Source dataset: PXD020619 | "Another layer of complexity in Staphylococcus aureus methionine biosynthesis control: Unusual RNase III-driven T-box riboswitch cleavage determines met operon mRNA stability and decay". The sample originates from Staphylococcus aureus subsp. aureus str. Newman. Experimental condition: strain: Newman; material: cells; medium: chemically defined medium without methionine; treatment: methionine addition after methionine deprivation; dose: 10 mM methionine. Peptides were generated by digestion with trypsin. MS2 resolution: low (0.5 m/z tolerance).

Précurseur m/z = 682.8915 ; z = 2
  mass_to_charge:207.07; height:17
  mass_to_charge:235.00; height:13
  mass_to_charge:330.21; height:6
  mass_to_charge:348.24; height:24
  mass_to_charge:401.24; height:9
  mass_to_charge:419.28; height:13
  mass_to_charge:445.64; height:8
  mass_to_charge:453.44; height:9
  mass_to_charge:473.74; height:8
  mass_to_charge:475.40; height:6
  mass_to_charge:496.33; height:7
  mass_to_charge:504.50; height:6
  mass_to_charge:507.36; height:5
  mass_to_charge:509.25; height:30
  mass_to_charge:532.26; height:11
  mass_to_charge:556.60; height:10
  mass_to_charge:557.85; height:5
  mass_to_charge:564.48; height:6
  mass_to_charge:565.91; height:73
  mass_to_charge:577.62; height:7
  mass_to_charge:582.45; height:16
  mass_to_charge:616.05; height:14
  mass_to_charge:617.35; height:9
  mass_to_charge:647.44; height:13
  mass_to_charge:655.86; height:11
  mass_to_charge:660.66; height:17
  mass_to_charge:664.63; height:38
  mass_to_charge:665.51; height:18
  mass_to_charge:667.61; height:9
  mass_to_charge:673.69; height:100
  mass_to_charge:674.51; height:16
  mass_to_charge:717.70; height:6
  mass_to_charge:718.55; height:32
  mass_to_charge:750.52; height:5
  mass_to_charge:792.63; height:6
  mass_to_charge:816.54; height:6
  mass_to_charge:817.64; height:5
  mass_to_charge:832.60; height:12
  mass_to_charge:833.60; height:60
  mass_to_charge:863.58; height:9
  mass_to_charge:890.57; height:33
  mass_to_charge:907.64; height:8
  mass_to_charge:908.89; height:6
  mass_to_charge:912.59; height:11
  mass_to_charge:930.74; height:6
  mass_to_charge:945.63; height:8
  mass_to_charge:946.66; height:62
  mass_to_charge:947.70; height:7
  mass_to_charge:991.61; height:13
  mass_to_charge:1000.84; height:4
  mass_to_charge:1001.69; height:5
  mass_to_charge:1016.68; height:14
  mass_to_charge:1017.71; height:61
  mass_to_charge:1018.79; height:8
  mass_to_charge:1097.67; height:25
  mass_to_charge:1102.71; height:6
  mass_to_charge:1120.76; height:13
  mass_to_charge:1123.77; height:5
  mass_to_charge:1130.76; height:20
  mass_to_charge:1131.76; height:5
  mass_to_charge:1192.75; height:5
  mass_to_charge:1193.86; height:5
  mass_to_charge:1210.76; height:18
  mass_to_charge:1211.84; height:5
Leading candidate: SFLALDK[Label:13C(6)15N(2)]ENAIK[Label:13C(6)15N(2)] (confidence 0.99)
Calculated monoisotopic mass: 1363.7682 Da | Intensity explained: 64% | Bond coverage: 9 of 11 | From protein: Glutamyl-tRNA(Gln) amidotransferase subunit A (gatA, A6QIC8) | Species: Staphylococcus aureus | Neutral mass: 1363.768 Da
Ion assignments:
207.07 → a2
330.21 → b3-H2O
348.24 → b3
401.24 → b4-H2O
419.28 → b4
453.44 → y4
504.50 → a5
509.25 → y9++
532.26 → b5
564.48 → y5-H2O
565.91 → y10++
582.45 → y5
647.44 → b6
673.69 → p-H2O++
718.55 → y6
816.54 → y7-NH3
833.60 → y7
912.59 → b8
946.66 → y8
947.70 → y8 iso1
1017.71 → y9
1018.79 → y9 iso1
1097.67 → b10
1130.76 → y10
1131.76 → y10 iso1
1192.75 → b11-H2O
1210.76 → b11
1211.84 → b11 iso1